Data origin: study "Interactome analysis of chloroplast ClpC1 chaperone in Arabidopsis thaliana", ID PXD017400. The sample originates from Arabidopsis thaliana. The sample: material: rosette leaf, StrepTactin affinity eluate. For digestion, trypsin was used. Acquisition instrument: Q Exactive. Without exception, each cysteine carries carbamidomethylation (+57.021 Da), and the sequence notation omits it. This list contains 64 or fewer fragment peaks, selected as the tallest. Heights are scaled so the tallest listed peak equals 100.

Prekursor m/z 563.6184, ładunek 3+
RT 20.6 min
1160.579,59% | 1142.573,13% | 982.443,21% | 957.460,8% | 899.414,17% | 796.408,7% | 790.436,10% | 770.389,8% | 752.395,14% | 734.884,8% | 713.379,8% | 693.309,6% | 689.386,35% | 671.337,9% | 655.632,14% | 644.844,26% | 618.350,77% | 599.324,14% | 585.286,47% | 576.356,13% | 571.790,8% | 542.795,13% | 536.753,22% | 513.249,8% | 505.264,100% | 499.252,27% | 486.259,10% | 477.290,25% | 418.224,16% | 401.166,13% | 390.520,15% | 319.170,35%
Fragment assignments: y5 = 505.264, y6 +I = 618.350, y7 +A = 689.386, y8 +T = 790.436, y12 = 1160.579, y13^2 +K = 644.844, b4 = 401.166, b9 = 899.414, y12-18 = 1142.573, y12-18^2 = 571.790, b10-18 = 982.443
Match: DADVKPSGETAISVDGK - fairly high
PTMs: none
Elemental formula: C70H117N19O29
Theoretical neutral mass: 1687.8265 Da
Share of listed intensity explained: 54%
Precursor neutral mass: 1687.833 Da
Specificity: one end was not made by the enzyme
Residues whose order the peaks leave open: D1-V4, P6-E9, S13-K17